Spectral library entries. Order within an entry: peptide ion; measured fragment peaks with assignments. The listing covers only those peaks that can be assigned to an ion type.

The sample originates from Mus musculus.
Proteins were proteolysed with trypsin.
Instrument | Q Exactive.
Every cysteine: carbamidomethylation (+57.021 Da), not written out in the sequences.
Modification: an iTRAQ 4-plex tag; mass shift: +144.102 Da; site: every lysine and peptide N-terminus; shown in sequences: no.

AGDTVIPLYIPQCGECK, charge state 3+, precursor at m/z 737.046
136.0760 421 Y immonium
145.1090 69 tag ion
183.1490 169 internal-IP-CO
198.1240 58 internal-PQ-CO
211.1440 220 internal-IP
226.1190 171 internal-PQ
291.2150 140 y1
374.2070 112 internal-PLY
386.1490 49 internal-PQC
388.1950 258 b3
451.2450 303 y2
454.1980 56 y6-H2O++
471.2320 133 b4-H2O
489.2420 264 b4
503.2160 41 y7-NH3++
511.7290 127 y7++
560.3160 136 a5
570.3000 209 b5-H2O
580.2880 47 y3
588.3110 806 b5
637.3100 220 y4
673.4000 64 a6
683.3860 43 b6-H2O
701.3950 999 b6
780.3130 36 y5-NH3
797.3400 379 y5
798.4470 77 b7
907.3870 33 y6-H2O
908.3740 117 y6-NH3
911.5330 218 b8
925.3990 70 y6
1022.4510 602 y7
ID confidence: 0.99